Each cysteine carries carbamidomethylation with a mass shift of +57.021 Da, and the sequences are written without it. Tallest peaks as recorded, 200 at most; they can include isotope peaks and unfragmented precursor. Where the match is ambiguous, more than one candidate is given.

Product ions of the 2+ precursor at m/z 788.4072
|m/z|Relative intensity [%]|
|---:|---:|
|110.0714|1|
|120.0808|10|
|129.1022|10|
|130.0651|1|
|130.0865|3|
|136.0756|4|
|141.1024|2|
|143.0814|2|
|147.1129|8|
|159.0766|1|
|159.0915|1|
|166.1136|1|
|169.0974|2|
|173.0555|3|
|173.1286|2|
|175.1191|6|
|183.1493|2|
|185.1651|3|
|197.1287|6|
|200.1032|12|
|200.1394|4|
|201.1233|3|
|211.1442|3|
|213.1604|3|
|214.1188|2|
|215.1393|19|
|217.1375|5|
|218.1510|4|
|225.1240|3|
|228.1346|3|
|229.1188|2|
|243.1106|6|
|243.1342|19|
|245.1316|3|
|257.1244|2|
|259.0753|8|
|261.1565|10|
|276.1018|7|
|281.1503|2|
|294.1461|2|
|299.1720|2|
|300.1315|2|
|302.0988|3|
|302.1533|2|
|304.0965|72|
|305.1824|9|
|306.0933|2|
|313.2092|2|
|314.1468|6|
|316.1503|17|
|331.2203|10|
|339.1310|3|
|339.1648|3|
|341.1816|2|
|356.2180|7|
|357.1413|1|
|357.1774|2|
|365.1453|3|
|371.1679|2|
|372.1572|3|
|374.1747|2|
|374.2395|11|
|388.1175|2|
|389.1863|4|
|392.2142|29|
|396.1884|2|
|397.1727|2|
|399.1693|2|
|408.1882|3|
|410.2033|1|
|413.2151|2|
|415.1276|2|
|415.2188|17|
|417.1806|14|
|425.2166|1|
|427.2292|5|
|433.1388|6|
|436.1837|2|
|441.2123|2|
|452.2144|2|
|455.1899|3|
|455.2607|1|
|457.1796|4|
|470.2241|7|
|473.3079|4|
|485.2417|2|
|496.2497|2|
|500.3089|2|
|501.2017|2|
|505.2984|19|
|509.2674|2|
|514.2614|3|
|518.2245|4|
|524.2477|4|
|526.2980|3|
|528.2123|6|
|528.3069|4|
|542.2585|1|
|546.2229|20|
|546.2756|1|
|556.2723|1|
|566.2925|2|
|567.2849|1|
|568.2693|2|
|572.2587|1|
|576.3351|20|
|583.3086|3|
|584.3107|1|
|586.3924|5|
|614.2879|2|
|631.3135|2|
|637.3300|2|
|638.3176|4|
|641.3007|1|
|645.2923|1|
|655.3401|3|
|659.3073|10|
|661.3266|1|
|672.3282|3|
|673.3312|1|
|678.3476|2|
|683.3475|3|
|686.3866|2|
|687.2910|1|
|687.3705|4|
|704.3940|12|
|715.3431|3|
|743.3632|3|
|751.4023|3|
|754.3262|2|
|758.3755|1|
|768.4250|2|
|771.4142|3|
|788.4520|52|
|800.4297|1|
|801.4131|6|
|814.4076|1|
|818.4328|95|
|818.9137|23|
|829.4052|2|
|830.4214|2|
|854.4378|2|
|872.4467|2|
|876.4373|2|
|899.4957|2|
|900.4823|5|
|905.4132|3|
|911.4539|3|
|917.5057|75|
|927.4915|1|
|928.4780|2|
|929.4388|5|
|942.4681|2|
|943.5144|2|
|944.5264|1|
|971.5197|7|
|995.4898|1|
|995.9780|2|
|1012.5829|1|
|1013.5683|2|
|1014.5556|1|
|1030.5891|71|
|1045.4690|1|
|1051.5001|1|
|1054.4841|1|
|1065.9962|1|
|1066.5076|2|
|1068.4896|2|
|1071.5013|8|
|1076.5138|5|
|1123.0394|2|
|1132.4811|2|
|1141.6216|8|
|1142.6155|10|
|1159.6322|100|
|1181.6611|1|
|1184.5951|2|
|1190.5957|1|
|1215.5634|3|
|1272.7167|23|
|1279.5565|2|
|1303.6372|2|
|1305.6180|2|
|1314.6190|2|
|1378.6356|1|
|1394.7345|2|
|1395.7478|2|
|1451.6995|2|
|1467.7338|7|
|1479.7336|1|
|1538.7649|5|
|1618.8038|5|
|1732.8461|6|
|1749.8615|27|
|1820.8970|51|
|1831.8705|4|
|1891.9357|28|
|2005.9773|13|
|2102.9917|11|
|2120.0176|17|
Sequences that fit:
#1 DGMIELVNQALSSAK	99%
Modifications: none; Calculated monoisotopic mass: 1574.7974 Da; Precursor error: +1.5 ppm; Matched intensity: 55%; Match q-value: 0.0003; Observed mass: 1574.800 Da; Order not fixed by the main ion series: D1-G2
Matched peaks:
ion	m/z
y1	147.1129
y2	218.1510
y3	305.1824
y4	392.2142
y5	505.2984
y6	576.3351
y7	704.3940
y8	818.4328
y9	917.5057
y10	1030.5891
y11	1159.6322
y12	1272.7167
b2	173.0555
b3	304.0965
b4	417.1806
b5	546.2229
b6	659.3073
b7	758.3755
b11	1184.5951
y1-H2O	129.1022
y1-NH3	130.0865
y2-H2O	200.1394
y2-NH3	201.1233
y7-H2O	686.3866
y7-NH3	687.3705
y8-H2O	800.4297
y8-NH3	801.4131
y9-H2O	899.4957
y9-NH3	900.4823
y10-H2O	1012.5829
y10-NH3	1013.5683
y11-H2O	1141.6216
y11-NH3	1142.6155
b4-H2O	399.1693
b5-H2O	528.2123
b6-H2O	641.3007
b10-NH3	1054.4841
a3	276.1018
a4	389.1863
a5	518.2245
a6	631.3135
int(SA)	159.0766
int(LV-CO)	185.1651
int(LV)	213.1604
int(VN)	214.1188
int(IE-CO)	215.1393
int(MI-CO)	217.1375
int(IE-H2O)	225.1240
int(NQ)	243.1106
int(IE)	243.1342
int(MI)	245.1316
int(GMI)	302.1533
int(NQA)	314.1468
int(IEL)	356.2180
int(MIE)	374.1747
int(VNQA)	413.2151
int(NQAL)	427.2292
int(LVNQ)	455.2607
Probable co-eluting peptide: AQVFSNIMDM[Oxidation]MFK [z=2] - b2 200.1032, b3 299.1720, y4 572.2587, y9 1132.4811, y10 1279.5565

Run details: The digest was prepared with trypsin. The mass spectrometer used for acquisition was Orbitrap Exploris 480.